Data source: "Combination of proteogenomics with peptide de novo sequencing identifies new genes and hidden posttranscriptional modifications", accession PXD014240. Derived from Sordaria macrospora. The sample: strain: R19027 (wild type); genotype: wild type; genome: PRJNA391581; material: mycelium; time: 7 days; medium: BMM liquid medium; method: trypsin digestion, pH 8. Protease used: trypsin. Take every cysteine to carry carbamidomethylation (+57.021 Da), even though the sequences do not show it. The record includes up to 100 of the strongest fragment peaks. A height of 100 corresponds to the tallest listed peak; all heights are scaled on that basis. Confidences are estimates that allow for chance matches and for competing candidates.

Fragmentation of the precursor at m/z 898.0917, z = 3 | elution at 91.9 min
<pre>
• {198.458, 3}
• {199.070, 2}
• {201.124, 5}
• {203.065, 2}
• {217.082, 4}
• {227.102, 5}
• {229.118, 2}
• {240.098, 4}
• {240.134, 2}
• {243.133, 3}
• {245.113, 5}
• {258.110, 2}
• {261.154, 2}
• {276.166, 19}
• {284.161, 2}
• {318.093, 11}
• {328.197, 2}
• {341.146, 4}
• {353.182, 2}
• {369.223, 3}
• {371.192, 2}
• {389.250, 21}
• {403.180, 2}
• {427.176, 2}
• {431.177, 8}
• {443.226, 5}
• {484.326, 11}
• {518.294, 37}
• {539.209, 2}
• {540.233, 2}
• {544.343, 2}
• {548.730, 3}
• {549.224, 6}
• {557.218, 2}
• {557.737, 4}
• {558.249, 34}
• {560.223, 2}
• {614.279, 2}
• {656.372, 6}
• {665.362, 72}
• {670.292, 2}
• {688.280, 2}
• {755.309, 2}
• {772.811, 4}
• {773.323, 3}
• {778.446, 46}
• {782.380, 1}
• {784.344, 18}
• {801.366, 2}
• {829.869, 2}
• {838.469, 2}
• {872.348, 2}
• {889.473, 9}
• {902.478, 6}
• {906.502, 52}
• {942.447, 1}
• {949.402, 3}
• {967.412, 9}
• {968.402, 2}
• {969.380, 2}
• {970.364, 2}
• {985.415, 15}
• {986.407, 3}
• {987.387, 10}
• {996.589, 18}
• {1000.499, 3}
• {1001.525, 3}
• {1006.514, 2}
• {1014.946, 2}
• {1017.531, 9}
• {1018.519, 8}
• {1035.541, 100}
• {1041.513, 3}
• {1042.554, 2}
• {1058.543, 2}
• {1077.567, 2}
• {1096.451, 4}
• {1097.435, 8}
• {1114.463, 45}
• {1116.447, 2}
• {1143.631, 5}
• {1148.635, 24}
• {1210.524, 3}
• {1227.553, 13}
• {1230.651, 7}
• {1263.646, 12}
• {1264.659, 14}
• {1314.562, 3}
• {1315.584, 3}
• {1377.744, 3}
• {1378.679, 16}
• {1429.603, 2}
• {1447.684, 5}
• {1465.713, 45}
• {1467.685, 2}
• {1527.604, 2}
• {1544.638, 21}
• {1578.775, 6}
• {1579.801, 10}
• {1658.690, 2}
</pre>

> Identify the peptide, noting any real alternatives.
KQADDPENSELSDDIEQLFELTR
Est. probability: 0.99
Alternatives: n/a

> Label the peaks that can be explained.
ion	m/z
y8	1035.541
y5	665.362
y7	906.502
y6	778.446
y12	1465.713
b10	1114.463
y4	518.294
b5	558.249
y9	1148.635
b14	1544.638
y3	389.250
y2	276.166
b7	784.344
y11	1378.679
b9	985.415
y10 13C	1264.659
b11	1227.553
y10	1263.646
SDD internal	318.093
y7-NH3	889.473
y8-H2O	1017.531
b9-H2O	967.412
LSDD internal	431.177
y8-NH3	1018.519
b10-NH3	1097.435
b10-NH3++	549.224
y13	1578.775
LS internal	201.124
b4	443.226
PE internal	227.102
y12-H2O	1447.684
b10-H2O	1096.451
EQ-H2O internal	240.098
PEN internal	341.146
b14++	772.811
SE internal	217.082
b10++	557.737
b17-NH3++	949.402
b12	1314.562
b11-NH3	1210.524
b10-H2O++	548.730
EL internal	243.133
b9-NH3	968.402
SD internal	203.065
b13	1429.603
IEQ internal	371.192
EQ internal	258.110
DI internal	229.118
b14-NH3	1527.604
b5-H2O	540.233
PENSE internal	557.218
b3	328.197
IEQ-H2O internal	353.182
SE-H2O internal	199.070
b11++	614.279
b2-NH3	240.134

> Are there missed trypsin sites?
The chain stayed uncut after K1, which makes 1.

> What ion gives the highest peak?
The m/z 1035.541 peak is y8, meaning the last 8 residues (EQLFELTR), charge 1+.

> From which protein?
LAA1-like C-terminal TPR repeats domain-containing protein (SMACR_01948, A0A8S8ZKV3), residues 1707 to 1729.

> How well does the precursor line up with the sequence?
The computed m/z is 898.0910; the error is therefore +0.8 ppm.